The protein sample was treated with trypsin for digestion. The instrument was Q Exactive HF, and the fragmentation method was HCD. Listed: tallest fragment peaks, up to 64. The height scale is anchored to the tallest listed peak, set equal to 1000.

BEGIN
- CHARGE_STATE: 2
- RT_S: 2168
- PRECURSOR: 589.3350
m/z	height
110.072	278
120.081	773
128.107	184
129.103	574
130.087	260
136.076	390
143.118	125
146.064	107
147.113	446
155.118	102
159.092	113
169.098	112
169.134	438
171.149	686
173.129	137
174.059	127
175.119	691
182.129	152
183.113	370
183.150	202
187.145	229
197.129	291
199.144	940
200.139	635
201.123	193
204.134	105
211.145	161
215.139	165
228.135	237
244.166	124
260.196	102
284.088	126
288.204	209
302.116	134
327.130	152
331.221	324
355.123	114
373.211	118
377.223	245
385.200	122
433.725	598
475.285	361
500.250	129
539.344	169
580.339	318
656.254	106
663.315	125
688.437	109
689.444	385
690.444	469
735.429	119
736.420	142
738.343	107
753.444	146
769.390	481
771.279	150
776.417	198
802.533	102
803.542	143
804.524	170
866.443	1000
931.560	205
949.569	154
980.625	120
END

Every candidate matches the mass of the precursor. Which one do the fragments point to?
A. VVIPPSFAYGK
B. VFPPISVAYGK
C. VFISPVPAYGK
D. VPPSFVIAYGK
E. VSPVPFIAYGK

A, that is, VVIPPSFAYGK.

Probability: 99%
Fragment annotation:
y1	147.113
y2	204.134
y7	769.390
y7++	385.200
y8	866.443
y8++	433.725
b2	199.144
y1-H2O	129.103
y1-NH3	130.087
a2	171.149
internal PPSFA	500.250
internal PPSFAY	663.315
imm(F)	120.081
imm(Y)	136.076